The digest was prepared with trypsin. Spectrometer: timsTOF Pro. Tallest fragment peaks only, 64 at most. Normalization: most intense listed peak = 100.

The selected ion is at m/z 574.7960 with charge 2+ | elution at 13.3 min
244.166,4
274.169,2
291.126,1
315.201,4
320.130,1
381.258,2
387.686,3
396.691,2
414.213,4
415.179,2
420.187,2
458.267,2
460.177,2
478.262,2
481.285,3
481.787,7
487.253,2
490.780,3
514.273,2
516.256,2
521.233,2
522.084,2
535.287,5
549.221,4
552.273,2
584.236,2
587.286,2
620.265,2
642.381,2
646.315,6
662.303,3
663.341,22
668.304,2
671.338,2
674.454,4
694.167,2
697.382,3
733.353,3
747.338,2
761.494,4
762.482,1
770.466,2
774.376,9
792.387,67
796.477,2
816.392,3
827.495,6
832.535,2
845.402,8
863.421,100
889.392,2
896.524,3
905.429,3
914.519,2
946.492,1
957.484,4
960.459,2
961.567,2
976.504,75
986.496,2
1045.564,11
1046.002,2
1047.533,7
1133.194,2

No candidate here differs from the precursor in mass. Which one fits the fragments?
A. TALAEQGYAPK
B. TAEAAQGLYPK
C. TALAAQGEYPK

A, sequence TALAEQGYAPK. b and y ion matches: 12 for A, 4 for B and 7 for C.

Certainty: 99%
Peaks accounted for: y2 (244.166), y3 (315.201), y7-H2O^2 (387.686), y7^2 (396.691), int(QGYA) (420.187), y4 (478.262), y5 (535.287), y6-NH3 (646.315), y6 (663.341), b7 (671.338), y7-H2O (774.376), y7 (792.387), b8-H2O (816.392), y8-H2O (845.402), y8 (863.421), b9 (905.429), y9 (976.504), y10 (1047.533)